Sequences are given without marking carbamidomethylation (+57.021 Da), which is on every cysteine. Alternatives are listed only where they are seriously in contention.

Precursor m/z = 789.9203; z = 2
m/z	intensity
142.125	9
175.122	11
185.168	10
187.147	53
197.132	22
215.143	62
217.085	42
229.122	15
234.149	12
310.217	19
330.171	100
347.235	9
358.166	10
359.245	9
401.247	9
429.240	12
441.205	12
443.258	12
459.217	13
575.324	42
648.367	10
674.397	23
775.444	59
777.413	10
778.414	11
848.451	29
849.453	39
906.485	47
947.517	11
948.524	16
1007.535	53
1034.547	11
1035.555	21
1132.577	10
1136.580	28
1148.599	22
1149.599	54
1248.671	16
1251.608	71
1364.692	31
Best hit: ITIDETMTVSELAR 99%
Molecular formula: C66H115N17O25S; Calculated mass: 1577.7971 Da; Precursor mass error: +18.3 ppm; Bonds covered: 10 of 13; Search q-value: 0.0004; Species: Brochothrix thermosphacta; Order taken from the database: I1-T2, S10-E11, L12-A13
Matched peaks: 175.122 y1 | 187.147 a2 | 197.132 b2-H2O | 215.143 b2 | 229.122 ID internal | 310.217 b3-H2O | 358.166 IDE internal | 359.245 y3 | 443.258 b4 | 459.217 TIDE internal | 575.324 y5 | 674.397 y6 | 775.444 y7 | 906.485 y8 | 1007.535 y9 | 1136.580 y10 | 1251.608 y11 | 1364.692 y12
Further peaks fit a co-eluting peptide: TDLVNSVAEATELSK [z=2] - 217.085 b2 | 234.149 y2 | 330.171 b3 | 347.235 y3 | 429.240 b4 | 648.367 y6 | 777.413 y7 | 848.451 y8 | 947.517 y9 | 1034.547 y10 | 1148.599 y11

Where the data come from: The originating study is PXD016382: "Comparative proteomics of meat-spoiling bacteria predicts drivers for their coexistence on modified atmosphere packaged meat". Recorded for this sample: material: bacterial cells; medium: meat simulation medium; time: exponential growth phase. Cleaved with trypsin. Acquired on Q Exactive HF-X with HCD.